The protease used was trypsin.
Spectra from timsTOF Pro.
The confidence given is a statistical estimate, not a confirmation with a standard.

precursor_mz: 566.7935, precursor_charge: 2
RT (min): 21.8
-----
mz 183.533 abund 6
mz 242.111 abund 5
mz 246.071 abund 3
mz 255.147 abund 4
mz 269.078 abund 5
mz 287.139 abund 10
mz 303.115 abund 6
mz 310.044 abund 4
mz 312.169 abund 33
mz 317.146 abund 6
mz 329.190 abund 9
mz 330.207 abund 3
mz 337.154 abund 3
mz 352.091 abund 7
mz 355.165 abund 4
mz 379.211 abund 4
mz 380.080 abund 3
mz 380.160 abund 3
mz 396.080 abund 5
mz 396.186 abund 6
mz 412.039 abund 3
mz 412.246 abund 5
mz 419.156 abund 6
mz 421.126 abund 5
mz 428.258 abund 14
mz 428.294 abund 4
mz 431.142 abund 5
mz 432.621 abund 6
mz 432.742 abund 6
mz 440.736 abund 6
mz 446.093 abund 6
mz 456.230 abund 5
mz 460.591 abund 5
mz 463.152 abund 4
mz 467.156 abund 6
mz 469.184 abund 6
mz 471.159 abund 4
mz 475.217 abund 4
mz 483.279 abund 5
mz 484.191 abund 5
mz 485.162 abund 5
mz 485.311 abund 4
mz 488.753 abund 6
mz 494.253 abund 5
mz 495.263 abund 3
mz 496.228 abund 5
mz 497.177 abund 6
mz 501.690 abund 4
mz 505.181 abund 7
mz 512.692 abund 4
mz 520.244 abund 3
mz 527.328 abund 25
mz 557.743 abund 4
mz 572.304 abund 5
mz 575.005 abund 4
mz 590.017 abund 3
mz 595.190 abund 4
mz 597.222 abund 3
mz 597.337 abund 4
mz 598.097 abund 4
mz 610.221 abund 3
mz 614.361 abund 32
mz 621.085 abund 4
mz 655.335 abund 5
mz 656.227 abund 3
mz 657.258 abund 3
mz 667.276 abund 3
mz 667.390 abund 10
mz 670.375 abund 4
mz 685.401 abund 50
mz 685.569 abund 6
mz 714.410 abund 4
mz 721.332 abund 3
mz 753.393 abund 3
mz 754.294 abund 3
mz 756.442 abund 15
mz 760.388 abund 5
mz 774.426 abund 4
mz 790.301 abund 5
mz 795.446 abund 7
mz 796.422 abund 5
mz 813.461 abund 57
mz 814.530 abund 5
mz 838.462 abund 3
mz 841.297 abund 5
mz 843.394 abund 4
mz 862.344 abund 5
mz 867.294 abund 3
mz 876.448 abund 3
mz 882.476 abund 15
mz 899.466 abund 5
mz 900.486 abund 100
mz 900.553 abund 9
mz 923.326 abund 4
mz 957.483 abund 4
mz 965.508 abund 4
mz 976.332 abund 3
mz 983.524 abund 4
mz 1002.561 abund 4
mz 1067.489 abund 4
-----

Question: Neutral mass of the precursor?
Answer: 1131.572 Da; that is (m/z − 1.00728) times 2.

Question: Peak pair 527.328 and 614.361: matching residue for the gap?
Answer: The gap comes to 87.033. The residue that fits is serine (S), residue mass 87.032.

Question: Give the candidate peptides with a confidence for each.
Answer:
#1 MTSGAASVVGPR: 99%

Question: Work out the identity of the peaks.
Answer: 255.15 [y2-NH3+]; 312.17 [y3-NH3+]; 317.15 [int. TSGA]; 329.19 [y3+]; 428.26 [y4+]; 527.33 [y5+]; 597.34 [y6-NH3+]; 614.36 [y6+]; 667.39 [y7-H2O+]; 685.40 [y7+]; 756.44 [y8+]; 795.45 [y9-H2O+]; 796.42 [y9-NH3+]; 813.46 [y9+]; 843.39 [b10-H2O+]; 882.48 [y10-H2O+]; 900.49 [y10+]; 983.52 [y11-H2O+]

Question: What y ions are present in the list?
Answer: y3, y4, y5, y6, y7, y8, y9 and y10.

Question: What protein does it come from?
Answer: FAM3 metabolism regulating signaling molecule C (fam3c, A0A8C9YU17, Sander lucioperca), residues 76 to 87.